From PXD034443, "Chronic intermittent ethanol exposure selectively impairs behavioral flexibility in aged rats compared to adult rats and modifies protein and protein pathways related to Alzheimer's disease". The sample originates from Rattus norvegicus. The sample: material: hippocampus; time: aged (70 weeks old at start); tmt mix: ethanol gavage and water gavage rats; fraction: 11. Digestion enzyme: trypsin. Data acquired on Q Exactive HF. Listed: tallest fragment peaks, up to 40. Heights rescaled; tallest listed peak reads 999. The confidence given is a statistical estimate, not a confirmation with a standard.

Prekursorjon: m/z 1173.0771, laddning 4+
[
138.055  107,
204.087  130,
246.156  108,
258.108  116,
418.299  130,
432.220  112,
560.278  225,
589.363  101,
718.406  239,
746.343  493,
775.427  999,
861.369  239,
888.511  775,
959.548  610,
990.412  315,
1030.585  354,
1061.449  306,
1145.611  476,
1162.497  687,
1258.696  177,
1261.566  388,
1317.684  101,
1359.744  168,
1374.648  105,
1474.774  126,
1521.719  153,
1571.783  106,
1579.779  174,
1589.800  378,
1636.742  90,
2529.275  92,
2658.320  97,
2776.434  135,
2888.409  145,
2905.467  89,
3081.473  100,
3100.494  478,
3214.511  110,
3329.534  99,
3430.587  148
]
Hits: {"[TMTpro]-IGNEGLAADLTDDPDTEEALK[TMTpro]EFDFLVTAEDGEGAGEAR": "high, 99%"}
Mods: a TMTpro tag on the N-terminus and a TMTpro tag on K21; Calculated monoisotopic mass: 4688.2750 Da; Precursor mass error: +0.9 ppm; Explained intensity: 88%; Bonds covered: 27 of 38; Taxon: Rattus norvegicus; Observed mass: 4688.279 Da
Peaks accounted for: y2 (246.156), int(AAD) (258.108), b1 (418.299), y4 (432.220), y6 (560.278), b3 (589.363), b4 (718.406), y8 (746.343), b5 (775.427), y9 (861.369), b6 (888.511), b7 (959.548), y10 (990.412), b8 (1030.585), y11 (1061.449), b9 (1145.611), y12 (1162.497), b10 (1258.696), y13 (1261.566), b11 (1359.744), y14 (1374.648), b12 (1474.774), y15 (1521.719), b13-H2O (1571.783), b13 (1589.800), y16 (1636.742), y21 (2529.275), y22 (2658.320), y24 (2888.409), y26 (3100.494)